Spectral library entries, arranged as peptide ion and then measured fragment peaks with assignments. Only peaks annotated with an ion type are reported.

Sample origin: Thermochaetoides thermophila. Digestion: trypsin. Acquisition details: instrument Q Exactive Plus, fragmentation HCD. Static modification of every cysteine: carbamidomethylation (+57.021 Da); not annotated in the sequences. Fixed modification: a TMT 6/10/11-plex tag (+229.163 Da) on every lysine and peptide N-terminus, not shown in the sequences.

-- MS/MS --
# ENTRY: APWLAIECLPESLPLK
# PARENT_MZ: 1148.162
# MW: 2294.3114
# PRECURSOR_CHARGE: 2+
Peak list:
230.170		42 = intact tag
256.143		4 = internal-PW-CO
273.211		20 = a(1)
284.138		11 = internal-PW
301.206		47 = b(1)
376.274		31 = y(1)
397.224		9 = internal-PWL
398.259		3 = b(2)
403.161		2 = internal-IEC
468.258		14 = internal-PWLA
556.340		8 = a(3)
581.343		2 = internal-PWLAI
584.338		17 = b(3)
586.411		100 = y(3)
669.426		10 = a(4)
697.422		29 = b(4)
699.495		14 = y(4)
710.386		6 = internal-PWLAIE
768.458		42 = b(5)
786.528		15 = y(5)
853.550		3 = a(6)
881.543		24 = b(6)
915.566		3 = y(6)
994.611		4 = y(7)-H2O
998.061		4 = y(15)^2
1010.584		20 = b(7)
1012.621		68 = y(7)
1125.711		7 = y(8)
1139.152		3 = p-H2O^2
1139.656		5 = p-NH3^2
1142.615		7 = a(8)
1170.614		21 = b(8)
1255.705		6 = a(9)
1283.697		23 = b(9)
1285.729		15 = y(9)
1414.776		12 = y(10)
1509.803		3 = b(11)
1510.796		3 = b(11) isotope
1527.865		8 = y(11)
1596.825		5 = b(12)
1598.895		7 = y(12)
1711.973		3 = y(13)
Chance of being right: 99%

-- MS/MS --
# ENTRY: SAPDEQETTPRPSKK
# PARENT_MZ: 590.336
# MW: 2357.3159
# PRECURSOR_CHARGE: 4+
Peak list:
213.086		12 = internal-PD
230.169		54 = intact tag
317.201		21 = b(1)
388.238		46 = b(2)
390.928		13 = y(6)^3
458.293		79 = y(8)^3
459.313		40 = y(4)^2
543.993		39 = y(10)^3
577.375		100 = y(6)-NH3^2
585.833		62 = p-H2O^4
585.890		29 = y(6)^2
586.082		95 = p-NH3^4
586.332		68 = p-NH3^4 isotope
587.008		53 = y(11)^3
600.317		93 = b(4)
627.897		17 = y(7)-NH3^2
636.415		20 = y(7)^2
657.701		89 = y(13)^3
678.421		29 = y(8)-NH3^2
681.381		24 = y(14)^3
686.937		58 = y(8)^2
742.946		20 = y(9)-NH3^2
751.458		43 = y(9)^2
815.485		27 = y(10)^2
857.414		23 = b(6)
937.520		17 = y(12)^2
986.046		55 = y(13)^2
Chance of being right: 99%

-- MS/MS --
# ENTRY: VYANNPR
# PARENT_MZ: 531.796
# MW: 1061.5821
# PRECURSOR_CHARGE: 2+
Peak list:
112.087		11 = imm(R-NH3)
158.092		11 = y(1)-NH3
175.119		19 = y(1)
230.170		80 = intact tag
255.145		86 = y(2)-NH3
272.171		40 = y(2)
301.243		39 = a(1)
329.238		47 = b(1)
369.187		18 = y(3)-NH3
386.214		5 = y(3)
464.305		5 = a(2)
483.230		8 = y(4)-NH3
492.301		31 = b(2)
500.255		7 = y(4)
522.794		11 = p-H2O^2
523.286		17 = p-NH3^2
563.338		31 = b(3)
571.294		20 = y(5)
649.387		8 = a(4)
677.381		72 = b(4)
717.332		6 = y(6)-NH3
734.357		100 = y(6)
763.429		29 = a(5)
774.398		17 = b(5)-NH3
791.424		95 = b(5)
Chance of being right: 99%

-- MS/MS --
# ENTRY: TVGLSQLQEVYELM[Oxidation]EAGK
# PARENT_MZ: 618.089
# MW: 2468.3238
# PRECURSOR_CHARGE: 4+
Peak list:
136.075		20 = imm(Y)
201.123		4 = internal-LS
216.097		7 = internal-SQ
230.170		13 = intact tag
242.149		8 = internal-QL
258.108		11 = internal-QE
261.127		4 = internal-LM[Oxidation]
277.084		8 = internal-M[Oxidation]E
293.112		13 = internal-YE
357.175		7 = internal-QEV
371.191		4 = internal-LQE
376.275		38 = y(1)
390.168		5 = internal-ELM[Oxidation]
390.708		5 = y(5)^2
392.181		5 = internal-EVY
430.283		7 = b(2)
433.296		84 = y(2)
487.306		43 = b(3)
504.333		100 = y(3)
572.395		8 = a(4)
600.391		55 = b(4)
615.366		6 = y(4)-H2O
633.375		47 = y(4)
669.412		17 = b(5)-H2O
687.422		24 = b(5)
716.415		16 = y(5)-CH4SO
762.376		6 = y(11)-H2O^2
780.411		17 = y(5)
787.487		8 = a(6)
797.471		13 = b(6)-H2O
815.482		65 = b(6)
829.497		10 = y(6)-CH4SO
893.494		10 = y(6)
928.565		21 = b(7)
958.536		6 = y(7)-CH4SO
1022.539		5 = y(7)
1121.607		6 = y(8)-CH4SO
Chance of being right: 99%